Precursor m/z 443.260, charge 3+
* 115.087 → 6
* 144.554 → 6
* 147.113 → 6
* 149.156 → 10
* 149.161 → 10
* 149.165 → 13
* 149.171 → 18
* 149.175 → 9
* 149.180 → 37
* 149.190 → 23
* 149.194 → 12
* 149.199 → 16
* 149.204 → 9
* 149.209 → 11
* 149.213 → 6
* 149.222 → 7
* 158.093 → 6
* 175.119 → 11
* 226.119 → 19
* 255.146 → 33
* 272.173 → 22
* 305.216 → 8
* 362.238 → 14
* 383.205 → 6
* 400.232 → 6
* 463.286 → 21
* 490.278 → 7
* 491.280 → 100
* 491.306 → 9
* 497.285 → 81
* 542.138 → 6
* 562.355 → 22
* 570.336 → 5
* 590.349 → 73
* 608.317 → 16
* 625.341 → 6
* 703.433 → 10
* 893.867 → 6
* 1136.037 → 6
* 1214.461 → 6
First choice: (+304.21)-GEVLQPQPR (high)
Modifications: a TMTpro tag on the N-terminus | Calculated mass: 1326.7580 Da | Intensity explained: 65% | Cleavages seen: 8 of 8 | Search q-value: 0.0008 | Protein match: Catechol O-methyltransferase domain-containing protein 1 (Comtd1, Q8BIG7) | Residues: 217-225 | Taxon: Mus musculus | Precursor neutral mass: 1326.758 Da
Identified fragments:
* 115.087 → 6 ?
* 144.554 → 6 ?
* 147.113 → 6 ?
* 149.156 → 10 ?
* 149.161 → 10 ?
* 149.165 → 13 ?
* 149.171 → 18 ?
* 149.175 → 9 ?
* 149.180 → 37 ?
* 149.190 → 23 ?
* 149.194 → 12 ?
* 149.199 → 16 ?
* 149.204 → 9 ?
* 149.209 → 11 ?
* 149.213 → 6 ?
* 149.222 → 7 ?
* 158.093 → 6 y1-NH3
* 175.119 → 11 y1
* 226.119 → 19 QP internal
* 255.146 → 33 y2-NH3
* 272.173 → 22 y2
* 305.216 → 8 cleaved tag
* 362.238 → 14 b1
* 383.205 → 6 y3-NH3
* 400.232 → 6 y3
* 463.286 → 21 a2
* 490.278 → 7 ?
* 491.280 → 100 b2
* 491.306 → 9 ?
* 497.285 → 81 y4
* 542.138 → 6 ?
* 562.355 → 22 a3
* 570.336 → 5 ?
* 590.349 → 73 b3
* 608.317 → 16 y5-NH3
* 625.341 → 6 y5
* 703.433 → 10 b4
* 893.867 → 6 ?
* 1136.037 → 6 ?
* 1214.461 → 6 ?

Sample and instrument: The sample was obtained from Mus musculus. Sample conditions: strain: Ts65Dn x B6C3F1 offspring; material: cerebral cortex synaptic fraction; extract: Triton-insoluble synaptic fraction. Proteolysis: trypsin. Mass spectrometer: Orbitrap Fusion.